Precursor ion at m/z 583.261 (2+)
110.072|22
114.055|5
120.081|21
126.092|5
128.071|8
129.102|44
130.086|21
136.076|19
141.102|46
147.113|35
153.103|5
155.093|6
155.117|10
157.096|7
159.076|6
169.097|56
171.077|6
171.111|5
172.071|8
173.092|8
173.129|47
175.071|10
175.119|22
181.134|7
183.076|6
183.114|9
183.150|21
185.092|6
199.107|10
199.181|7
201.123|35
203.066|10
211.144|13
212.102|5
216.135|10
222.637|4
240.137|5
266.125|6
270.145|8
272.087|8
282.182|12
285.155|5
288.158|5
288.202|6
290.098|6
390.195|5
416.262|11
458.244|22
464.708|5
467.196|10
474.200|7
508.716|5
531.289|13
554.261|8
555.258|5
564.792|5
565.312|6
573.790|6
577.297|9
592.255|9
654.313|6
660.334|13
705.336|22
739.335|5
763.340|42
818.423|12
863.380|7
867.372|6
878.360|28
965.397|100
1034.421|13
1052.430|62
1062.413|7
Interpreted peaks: 173.129 -> a2, 175.119 -> y1, 183.114 -> b2-H2O, 201.123 -> b2, 270.145 -> b3-H2O, 272.087 -> int. SSD-H2O, 288.158 -> b3, 288.202 -> y2, 290.098 -> int. SSD, 416.262 -> y3, 474.200 -> y8-H2O²⁺, 531.289 -> y4, 660.334 -> y5, 763.340 -> y6, 878.360 -> y7, 965.397 -> y8, 1034.421 -> y9-H2O, 1052.430 -> y9
Hits:
1. LSSDCEDQIR (99%)
Elemental formula: C45H76N14O20S
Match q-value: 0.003
Order not fixed by the main ion series: none

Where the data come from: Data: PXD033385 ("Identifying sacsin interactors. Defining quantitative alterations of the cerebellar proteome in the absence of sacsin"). Organisms in this study: Homo sapiens and Mus musculus. Conditions of this sample: strain: C57BL/6; material: cerebellum; genotype: Sacs knockout; extract: whole tissue lysate (8 M urea); method: Orbitrap Exploris 480. The protein sample was treated with trypsin for digestion. Fragmentation mode: HCD.